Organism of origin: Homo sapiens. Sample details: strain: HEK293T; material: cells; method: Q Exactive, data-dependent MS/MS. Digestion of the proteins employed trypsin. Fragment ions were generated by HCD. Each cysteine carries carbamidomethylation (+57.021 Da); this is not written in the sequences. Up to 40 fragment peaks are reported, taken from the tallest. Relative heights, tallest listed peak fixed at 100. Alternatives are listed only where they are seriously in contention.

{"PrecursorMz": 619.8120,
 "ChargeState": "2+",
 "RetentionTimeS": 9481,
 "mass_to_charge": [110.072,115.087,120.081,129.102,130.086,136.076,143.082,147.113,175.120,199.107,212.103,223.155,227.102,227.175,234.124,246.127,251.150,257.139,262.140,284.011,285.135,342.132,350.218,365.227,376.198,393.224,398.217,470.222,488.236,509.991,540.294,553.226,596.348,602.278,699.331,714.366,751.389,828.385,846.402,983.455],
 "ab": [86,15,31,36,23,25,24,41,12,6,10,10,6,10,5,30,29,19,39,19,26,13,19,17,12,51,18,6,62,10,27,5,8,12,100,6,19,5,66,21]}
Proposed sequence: [Carbamyl]-VLHFPNPEDK (confident, 99%)
Mods: carbamylation on the N-terminus | Bond coverage: 8 of 9 | Residues whose order the peaks leave open: P7-E8
Peak annotations:
* 110.072 = immonium H
* 115.087 = a1
* 120.081 = immonium F
* 129.102 = y1-H2O
* 130.086 = y1-NH3
* 143.082 = b1
* 147.113 = y1
* 199.107 = int(PE-CO)
* 212.103 = int(PN)
* 223.155 = int(LH-CO)
* 227.102 = int(PE)
* 251.150 = int(LH)
* 257.139 = int(HF-CO)
* 262.140 = y2
* 285.135 = int(HF)
* 342.132 = int(PED)
* 365.227 = a3
* 376.198 = b6++
* 393.224 = b3
* 398.217 = int(LHF)
* 470.222 = y4-H2O
* 488.236 = y4
* 540.294 = b4
* 553.226 = int(PNPED)
* 602.278 = y5
* 699.331 = y6
* 751.389 = b6
* 828.385 = y7-H2O
* 846.402 = y7
* 983.455 = y8